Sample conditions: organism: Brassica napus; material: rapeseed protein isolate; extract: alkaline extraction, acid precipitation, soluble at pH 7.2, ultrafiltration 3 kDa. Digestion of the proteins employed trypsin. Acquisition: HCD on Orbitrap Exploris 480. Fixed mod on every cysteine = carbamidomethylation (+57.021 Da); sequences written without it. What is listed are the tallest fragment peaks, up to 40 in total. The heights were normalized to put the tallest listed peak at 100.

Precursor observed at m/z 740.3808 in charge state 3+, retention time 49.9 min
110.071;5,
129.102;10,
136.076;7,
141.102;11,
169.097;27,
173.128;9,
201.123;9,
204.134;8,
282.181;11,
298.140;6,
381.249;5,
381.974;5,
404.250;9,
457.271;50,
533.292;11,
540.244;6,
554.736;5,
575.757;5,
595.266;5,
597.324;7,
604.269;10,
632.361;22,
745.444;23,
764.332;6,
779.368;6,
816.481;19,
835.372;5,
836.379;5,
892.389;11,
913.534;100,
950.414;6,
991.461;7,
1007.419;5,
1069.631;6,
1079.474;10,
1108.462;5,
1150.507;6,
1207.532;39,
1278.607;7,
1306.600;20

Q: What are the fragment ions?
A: y2 at 204.134, y4 at 404.250, y5 at 533.292, y6 at 632.361, y7 at 745.444, y8 at 816.481, y9 at 913.534, y9++ at 457.271, y11 at 1069.631, b2 at 201.123, b7 at 779.368, b11 at 1079.474, b11++ at 540.244, b12 at 1150.507, b12++ at 575.757, b13 at 1207.532, b13++ at 604.269, b14 at 1306.600, y1-H2O at 129.102, b3-H2O at 298.140, b13-H2O++ at 595.266, a2 at 173.128, a14 at 1278.607, int. PA-CO at 141.102, int. PA at 169.097, int. PAI at 282.181, int. VPAI at 381.249, int. PAIVES at 597.324, imm(H) at 110.071

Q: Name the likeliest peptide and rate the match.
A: VTDPTHQGGGEAGVPAIVESLGK
Confidence: secure, 99%
Runners-up: none found